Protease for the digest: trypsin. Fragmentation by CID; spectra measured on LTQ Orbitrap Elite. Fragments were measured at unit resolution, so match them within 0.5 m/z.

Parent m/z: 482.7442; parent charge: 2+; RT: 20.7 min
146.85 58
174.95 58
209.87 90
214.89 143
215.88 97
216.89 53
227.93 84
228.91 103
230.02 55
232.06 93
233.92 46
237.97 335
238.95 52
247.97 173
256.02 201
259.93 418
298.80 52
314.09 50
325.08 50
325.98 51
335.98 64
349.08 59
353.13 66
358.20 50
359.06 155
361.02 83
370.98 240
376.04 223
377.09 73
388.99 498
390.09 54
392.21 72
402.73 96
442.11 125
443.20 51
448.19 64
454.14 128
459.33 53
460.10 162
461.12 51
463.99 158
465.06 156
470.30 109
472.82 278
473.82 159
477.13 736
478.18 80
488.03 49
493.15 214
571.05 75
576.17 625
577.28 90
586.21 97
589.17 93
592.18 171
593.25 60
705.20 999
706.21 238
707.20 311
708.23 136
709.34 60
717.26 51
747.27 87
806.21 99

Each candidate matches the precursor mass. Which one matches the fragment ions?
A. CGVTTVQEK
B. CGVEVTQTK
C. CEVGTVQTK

The answer is B.

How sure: 99%
Fragment assignments:
y1 146.85
a3 232.06
y2 247.97
b3 259.93
y6^2 353.13
y3-NH3 359.06
a4 361.02
b4-H2O 370.98
y3 376.04
y3 iso1 377.09
b4 388.99
b4 iso1 390.09
y7^2 402.73
y4-NH3 or a5 460.10
y4 477.13
y4 iso1 478.18
b5 488.03
b6-H2O 571.05
y5 576.17
y5 iso1 577.28
b6 589.17
y6 705.20
y6 iso1 706.21
b7 717.26